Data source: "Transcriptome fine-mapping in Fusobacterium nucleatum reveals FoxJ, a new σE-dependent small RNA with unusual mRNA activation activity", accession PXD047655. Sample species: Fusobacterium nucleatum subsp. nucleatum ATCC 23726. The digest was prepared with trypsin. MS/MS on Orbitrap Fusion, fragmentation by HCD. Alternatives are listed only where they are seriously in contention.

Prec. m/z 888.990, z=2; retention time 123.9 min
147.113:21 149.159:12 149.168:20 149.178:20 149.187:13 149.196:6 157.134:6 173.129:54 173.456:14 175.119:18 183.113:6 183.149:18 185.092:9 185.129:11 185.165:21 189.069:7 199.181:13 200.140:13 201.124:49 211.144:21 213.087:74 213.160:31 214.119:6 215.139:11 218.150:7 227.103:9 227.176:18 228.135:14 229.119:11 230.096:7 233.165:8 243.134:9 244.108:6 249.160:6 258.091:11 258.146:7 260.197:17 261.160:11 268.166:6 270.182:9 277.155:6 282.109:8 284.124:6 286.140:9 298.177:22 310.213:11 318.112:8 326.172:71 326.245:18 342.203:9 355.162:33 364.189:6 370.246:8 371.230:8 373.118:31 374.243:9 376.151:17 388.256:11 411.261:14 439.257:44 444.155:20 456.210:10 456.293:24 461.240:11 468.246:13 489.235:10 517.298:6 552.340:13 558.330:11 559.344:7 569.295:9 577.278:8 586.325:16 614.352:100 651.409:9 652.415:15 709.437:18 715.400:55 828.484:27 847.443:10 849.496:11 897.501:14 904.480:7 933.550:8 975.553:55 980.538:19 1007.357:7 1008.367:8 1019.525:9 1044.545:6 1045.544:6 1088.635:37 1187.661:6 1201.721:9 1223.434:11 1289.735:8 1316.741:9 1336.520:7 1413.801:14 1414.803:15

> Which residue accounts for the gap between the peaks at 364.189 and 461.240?
Subtraction gives 97.051, which matches the residue mass of proline (P) (97.053).

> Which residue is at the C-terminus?
Lysine (K)

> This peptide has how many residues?
Peptide length = 15 residues.

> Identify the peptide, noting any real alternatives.
SIYPDILFITPEQLK (0.99)

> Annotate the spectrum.
147.11 -> y1, 260.20 -> y2, 388.26 -> y3, 517.30 -> y4, 614.35 -> y5, 715.40 -> y6, 828.48 -> y7, 975.55 -> y8, 1088.64 -> y9, 1201.72 -> y10, 1316.74 -> y11, 1413.80 -> y12, 201.12 -> b2, 364.19 -> b3, 461.24 -> b4, 370.25 -> y3-H2O, 371.23 -> y3-NH3, 183.11 -> b2-H2O, 173.13 -> a2, 326.17 -> PDI internal, 342.20 -> DIL internal, 355.16 -> PEQ internal, 374.24 -> ILF internal, 376.15 -> YPD internal, 439.26 -> PDIL internal, 456.21 -> TPEQ internal, 468.25 -> PEQL internal, 489.24 -> IYPD internal, 586.33 -> PDILF internal, 1414.80 -> y12 iso1

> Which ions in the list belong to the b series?
b2, b3 and b4.

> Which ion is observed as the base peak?
m/z 614.352 is due to y5, that is, the last 5 residues (PEQLK), charge 1+.